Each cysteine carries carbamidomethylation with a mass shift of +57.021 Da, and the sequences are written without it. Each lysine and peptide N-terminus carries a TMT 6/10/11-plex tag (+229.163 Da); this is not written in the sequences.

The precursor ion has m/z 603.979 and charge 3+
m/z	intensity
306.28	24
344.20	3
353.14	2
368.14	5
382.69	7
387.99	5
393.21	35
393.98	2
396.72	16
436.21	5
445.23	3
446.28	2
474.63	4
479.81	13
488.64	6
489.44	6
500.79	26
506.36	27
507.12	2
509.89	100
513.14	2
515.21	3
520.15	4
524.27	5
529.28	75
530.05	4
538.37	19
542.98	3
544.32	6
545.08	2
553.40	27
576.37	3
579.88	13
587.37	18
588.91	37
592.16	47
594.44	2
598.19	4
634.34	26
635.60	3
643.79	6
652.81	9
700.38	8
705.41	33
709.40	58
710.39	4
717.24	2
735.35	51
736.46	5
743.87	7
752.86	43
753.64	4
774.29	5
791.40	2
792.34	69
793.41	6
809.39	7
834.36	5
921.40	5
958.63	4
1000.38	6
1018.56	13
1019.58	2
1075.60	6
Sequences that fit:
#1 GTTSESPSVTQLSMR	near certain
Modified residues: only the fixed ones
Molecular formula: C71[13C]4H129N20[15N]O28S
Share of listed intensity explained: 77%
From protein: Nuclear receptor coactivator 7 (Ncoa7, Q6DFV7)
Protein positions: 384-398
Annotated peaks: 306.28 [y2]; 393.21 [y3]; 506.36 [y4]; 634.34 [y5]; 735.35 [y6]; 1018.56 [y9]; 509.89 [y9++]; 553.40 [y10++]; 576.37 [b4]; 705.41 [b5]; 792.34 [b6]; 396.72 [b6++]; 445.23 [b7++]; 1075.60 [b9]; 538.37 [b9++]; 588.91 [b10++]; 709.40 [b12++]; 752.86 [b13++]; 500.79 [y9-H2O++]; 479.81 [b8-H2O++]; 529.28 [b9-H2O++]; 579.88 [b10-H2O++]; 700.38 [b12-H2O++]; 736.46 [y6 13C]; 793.41 [b6 13C]; 1019.58 [y9 13C]

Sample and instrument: Species listed for the study: Homo sapiens and Mus musculus. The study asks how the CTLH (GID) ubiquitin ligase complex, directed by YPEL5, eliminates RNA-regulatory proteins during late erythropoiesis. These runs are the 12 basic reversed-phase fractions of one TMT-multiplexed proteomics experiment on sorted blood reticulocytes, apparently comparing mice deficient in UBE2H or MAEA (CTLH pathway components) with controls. Recorded for this sample: material: sorted blood reticulocytes; method: TMT multiplexed, SPS-MS3 with FAIMS; fraction: BPRP fraction 11. The digesting enzyme was trypsin. Fragmentation by CID. The fragment scans are low resolution (about ±0.5 m/z).